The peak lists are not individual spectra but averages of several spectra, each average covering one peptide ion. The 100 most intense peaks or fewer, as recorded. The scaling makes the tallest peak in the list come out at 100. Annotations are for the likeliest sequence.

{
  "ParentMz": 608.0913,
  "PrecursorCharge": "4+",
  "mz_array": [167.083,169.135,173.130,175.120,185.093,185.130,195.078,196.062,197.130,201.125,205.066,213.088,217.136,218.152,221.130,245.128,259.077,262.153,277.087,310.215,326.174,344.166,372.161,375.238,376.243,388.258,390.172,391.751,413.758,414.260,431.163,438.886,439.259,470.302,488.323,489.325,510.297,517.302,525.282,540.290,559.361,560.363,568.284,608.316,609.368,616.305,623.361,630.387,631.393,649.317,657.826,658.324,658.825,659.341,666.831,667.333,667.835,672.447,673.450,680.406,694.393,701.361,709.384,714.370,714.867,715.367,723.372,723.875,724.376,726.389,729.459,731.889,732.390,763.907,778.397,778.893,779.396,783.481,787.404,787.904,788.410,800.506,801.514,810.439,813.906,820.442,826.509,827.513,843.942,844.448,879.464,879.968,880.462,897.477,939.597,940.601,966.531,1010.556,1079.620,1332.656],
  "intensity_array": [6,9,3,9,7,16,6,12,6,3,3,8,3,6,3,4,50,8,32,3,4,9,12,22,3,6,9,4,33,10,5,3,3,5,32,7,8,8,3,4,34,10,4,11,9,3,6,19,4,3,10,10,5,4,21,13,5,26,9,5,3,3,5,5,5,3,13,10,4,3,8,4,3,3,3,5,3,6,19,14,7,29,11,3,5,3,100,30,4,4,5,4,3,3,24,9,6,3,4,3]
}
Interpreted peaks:
175.120: y1
185.130: b2
245.128: y2-17
262.153: y2
375.238: y3
376.243: y3 iso1
391.751: y7-18^2+
431.163: int(PSMD)
488.323: y4
489.325: y4 iso1
559.361: y5
560.363: y5 iso1
672.447: y6
673.450: y6 iso1
783.481: y7-17
800.506: y7
801.514: y7 iso1
879.464: b16^2+
879.968: b16^2+ iso1
880.462: b16^2+ iso2
Putative peptide: AIPSMDKSKLTENTLQLAIISR [90%]
Bond coverage: 8 of 21
Protein: Chaperone protein FimC (fimC, P31697)
Location: 125-146
Protein's organism: Escherichia coli

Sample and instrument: Sample: Escherichia coli. Precursors were fragmented using HCD.